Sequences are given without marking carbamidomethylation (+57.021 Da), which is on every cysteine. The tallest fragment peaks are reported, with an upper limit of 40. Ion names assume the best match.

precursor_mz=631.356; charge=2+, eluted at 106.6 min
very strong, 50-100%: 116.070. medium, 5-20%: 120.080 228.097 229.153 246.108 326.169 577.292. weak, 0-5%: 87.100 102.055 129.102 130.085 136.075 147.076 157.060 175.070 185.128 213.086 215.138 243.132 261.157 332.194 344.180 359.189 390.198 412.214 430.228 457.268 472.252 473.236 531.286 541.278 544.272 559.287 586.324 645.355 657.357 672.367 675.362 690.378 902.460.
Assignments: 116.070: y1 +P, 229.153: y2 +L, 175.070: b2 +SS, 246.108: b3 +A, 359.189: b4 +L, 430.228: b5 +A, 577.292: b6 +F, 690.378: b7 +L, 157.060: b2-H2O, 228.097: b3-H2O, 412.214: b5-H2O, 559.287: b6-H2O, 672.367: b7-H2O, 902.460: b9-H2O, 147.076: a2, 185.128: internal AL, 215.138: internal TL, 243.132: internal LE, 261.157: internal FL, 326.169: internal LET-H2O, 332.194: internal LAF, 344.180: internal LET, 390.198: internal FLE, 102.055: Imm-E, 120.080: Imm-F
Best hit: SSALAFLETLLP
Confidence: confident
Could also be: nothing close
PTMs: none | Molecular formula: C59H96N12O18 | Monoisotopic mass: 1260.6966 Da | Cleavages seen: 8 of 11 | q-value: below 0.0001 | Organism: Phaeodactylum tricornutum | Measured neutral mass: 1260.697 Da

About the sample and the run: Derived from Phaeodactylum tricornutum. Experimental condition: material: cells. The peptides result from digestion with trypsin. Acquired on Q Exactive Plus.